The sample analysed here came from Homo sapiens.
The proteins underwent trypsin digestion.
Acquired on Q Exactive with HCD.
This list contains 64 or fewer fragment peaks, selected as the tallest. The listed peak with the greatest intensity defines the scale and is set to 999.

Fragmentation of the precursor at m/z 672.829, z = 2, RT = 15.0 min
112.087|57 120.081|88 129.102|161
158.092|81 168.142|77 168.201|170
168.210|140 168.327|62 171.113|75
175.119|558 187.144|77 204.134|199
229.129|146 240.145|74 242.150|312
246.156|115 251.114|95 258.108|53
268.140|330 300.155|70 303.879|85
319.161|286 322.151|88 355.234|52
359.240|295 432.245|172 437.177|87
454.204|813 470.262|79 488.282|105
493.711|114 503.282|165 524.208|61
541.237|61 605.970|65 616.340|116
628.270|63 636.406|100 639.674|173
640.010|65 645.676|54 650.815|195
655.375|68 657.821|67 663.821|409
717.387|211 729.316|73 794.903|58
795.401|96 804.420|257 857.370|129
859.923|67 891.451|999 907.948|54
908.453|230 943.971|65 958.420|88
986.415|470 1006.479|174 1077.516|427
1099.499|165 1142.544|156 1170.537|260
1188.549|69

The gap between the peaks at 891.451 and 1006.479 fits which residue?
The spacing of 115.028 matches aspartate (D), whose residue mass is 115.027.

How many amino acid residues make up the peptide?
Number of residues: 12.

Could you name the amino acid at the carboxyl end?
Arginine, symbol R.

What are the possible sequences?
(-17.03)-QRADSSTQELAR 99%

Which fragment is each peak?
y1 (175.12), y2 (246.16), y3 (359.24), y4 (488.28), y5 (616.34), y6 (717.39), y7 (804.42), y8 (891.45), y9 (1006.48), y10 (1077.52), b2 (268.14), b4 (454.20), b5 (541.24), b6 (628.27), b7 (729.32), b8 (857.37), b9 (986.42), b9 2+ (493.71), b10 (1099.50), b11 (1170.54), y1-NH3 (158.09), y2-NH3 (229.13), b2-NH3 (251.11), b3-NH3 (322.15), b4-NH3 (437.18), b5-NH3 (524.21), a2 (240.15), a9 (958.42), a11 (1142.54), p-H2O 2+ (663.82), int. QE (258.11), Imm-R-NH3 (112.09)